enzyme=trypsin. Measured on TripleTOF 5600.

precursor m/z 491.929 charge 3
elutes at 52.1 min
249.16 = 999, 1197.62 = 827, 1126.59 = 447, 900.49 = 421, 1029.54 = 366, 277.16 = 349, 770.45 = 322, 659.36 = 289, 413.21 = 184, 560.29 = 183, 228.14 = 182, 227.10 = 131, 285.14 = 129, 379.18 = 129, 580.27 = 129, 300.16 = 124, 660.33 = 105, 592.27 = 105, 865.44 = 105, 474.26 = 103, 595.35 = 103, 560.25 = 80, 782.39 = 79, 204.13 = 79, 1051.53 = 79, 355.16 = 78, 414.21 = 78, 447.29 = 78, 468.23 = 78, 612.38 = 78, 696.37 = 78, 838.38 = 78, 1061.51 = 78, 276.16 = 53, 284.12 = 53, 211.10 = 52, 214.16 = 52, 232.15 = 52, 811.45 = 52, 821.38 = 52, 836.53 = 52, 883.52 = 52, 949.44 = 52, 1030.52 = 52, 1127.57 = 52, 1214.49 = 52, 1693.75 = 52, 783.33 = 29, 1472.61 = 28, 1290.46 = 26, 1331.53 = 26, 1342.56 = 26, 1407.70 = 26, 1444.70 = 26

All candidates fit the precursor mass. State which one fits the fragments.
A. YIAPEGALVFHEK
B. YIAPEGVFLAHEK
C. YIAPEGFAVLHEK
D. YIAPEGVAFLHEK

Candidate A. b and y ions that find a matching peak: 9 for A, 7 for B, 7 for C and 7 for D.

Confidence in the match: very strong, 99%
Marked peaks: 249.16 -> a2; 1197.62 -> y11; 1126.59 -> y10; 900.49 -> y8; 1029.54 -> y9; 277.16 -> b2; 659.36 -> y5; 413.21 -> y3; 560.29 -> y4; 227.10 -> internal-PE; 285.14 -> internal-FH; 276.16 -> y2; 284.12 -> internal-PEG